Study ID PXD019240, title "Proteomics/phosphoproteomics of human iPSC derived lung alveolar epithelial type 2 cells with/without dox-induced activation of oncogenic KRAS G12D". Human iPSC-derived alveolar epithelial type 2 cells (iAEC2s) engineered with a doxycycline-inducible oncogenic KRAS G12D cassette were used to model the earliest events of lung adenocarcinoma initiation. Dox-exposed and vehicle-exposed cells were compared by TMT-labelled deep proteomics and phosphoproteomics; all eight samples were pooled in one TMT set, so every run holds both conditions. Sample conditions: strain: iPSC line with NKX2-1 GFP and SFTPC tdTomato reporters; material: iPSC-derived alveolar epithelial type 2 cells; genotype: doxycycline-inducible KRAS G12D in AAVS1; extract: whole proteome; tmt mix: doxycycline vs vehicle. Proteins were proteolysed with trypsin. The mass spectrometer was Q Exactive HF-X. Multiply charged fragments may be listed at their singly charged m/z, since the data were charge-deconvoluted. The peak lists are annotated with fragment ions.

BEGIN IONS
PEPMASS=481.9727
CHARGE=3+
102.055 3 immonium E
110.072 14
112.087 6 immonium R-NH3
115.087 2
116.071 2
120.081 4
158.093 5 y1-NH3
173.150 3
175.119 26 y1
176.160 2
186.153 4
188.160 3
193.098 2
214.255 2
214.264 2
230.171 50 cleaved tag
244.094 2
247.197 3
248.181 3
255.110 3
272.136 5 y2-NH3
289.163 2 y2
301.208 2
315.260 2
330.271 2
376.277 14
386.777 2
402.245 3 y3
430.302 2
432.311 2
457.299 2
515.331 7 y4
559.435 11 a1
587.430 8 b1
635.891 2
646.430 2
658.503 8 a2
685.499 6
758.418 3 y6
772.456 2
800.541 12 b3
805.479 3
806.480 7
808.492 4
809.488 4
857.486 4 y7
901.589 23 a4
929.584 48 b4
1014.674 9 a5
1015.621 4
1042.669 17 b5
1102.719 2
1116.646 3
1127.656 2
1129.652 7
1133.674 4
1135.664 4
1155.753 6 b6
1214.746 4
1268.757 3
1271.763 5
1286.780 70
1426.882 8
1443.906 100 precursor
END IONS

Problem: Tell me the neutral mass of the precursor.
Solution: 1442.896 Da, calculated as (m/z − 1.00728) × 3.

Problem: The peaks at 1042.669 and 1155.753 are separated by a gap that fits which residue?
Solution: Peak-to-peak difference 113.084; matches leucine or isoleucine (L/I), residue mass 113.084.

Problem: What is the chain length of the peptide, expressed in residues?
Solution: Length: 8 residues.

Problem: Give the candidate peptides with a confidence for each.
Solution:
* [+229.1629]-K[+229.1629]VNEILNR | 99%

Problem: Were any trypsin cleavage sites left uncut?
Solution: The count is 1, after K1.

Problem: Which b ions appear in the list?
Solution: b1, b3, b4, b5 and b6.

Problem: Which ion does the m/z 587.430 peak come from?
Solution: The identity of the m/z 587.430 peak is b1: the first residue (K), charge 1+.

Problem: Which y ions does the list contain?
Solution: y1, y2, y3, y4, y6 and y7.